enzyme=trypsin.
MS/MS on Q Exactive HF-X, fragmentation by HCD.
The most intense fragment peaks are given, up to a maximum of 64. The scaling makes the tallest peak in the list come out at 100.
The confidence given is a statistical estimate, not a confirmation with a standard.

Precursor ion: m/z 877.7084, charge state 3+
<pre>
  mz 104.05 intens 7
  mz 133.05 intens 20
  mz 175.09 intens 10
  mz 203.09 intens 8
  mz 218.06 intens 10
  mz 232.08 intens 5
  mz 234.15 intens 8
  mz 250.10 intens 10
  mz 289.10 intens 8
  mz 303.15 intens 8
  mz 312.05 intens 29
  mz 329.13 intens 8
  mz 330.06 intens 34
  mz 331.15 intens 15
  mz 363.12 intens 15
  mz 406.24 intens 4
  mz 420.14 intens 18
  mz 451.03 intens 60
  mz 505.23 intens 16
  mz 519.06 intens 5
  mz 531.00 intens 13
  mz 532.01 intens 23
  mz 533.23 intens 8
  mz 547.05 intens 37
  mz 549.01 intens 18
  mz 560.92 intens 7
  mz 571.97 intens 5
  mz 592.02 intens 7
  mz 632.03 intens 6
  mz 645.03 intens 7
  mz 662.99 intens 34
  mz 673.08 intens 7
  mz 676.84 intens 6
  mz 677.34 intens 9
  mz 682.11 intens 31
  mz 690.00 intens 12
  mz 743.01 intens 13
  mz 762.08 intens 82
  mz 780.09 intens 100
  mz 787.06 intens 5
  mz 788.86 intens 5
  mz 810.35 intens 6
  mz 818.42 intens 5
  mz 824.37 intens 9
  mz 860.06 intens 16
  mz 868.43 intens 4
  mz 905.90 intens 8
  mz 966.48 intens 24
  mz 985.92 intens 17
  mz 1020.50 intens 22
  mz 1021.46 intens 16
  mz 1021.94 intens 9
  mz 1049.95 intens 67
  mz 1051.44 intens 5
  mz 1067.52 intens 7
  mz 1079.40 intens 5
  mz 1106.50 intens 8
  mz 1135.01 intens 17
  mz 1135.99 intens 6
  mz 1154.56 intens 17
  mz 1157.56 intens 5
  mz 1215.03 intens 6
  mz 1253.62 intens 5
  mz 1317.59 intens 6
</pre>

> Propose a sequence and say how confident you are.
* MAC(+57.02)GIGAC(+57.02)YAC(+57.02)VC(+57.02)HPTTGEETASK: confident

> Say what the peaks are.
mz,ion
1049.95,y_19(2+)
1020.50,y_10
133.05,imm C(cam)
420.14,b_4
1135.01,y_21(2+)
985.92,y_17(2+)
505.23,a_5
363.12,b_3
331.15,internal-C(+57.02)GI
175.09,a_2
824.37,y_15(2+)
289.10,internal-AC(+57.02)G
1106.50,y_20(2+)
203.09,b_2
533.23,b_5
905.90,y_16(2+)
234.15,y_2
104.05,imm M
810.35,y_22(3+)
1317.59,y_12
1215.03,y_22(2+)
788.86,y_14(2+)
1157.56,y_11
406.24,y_4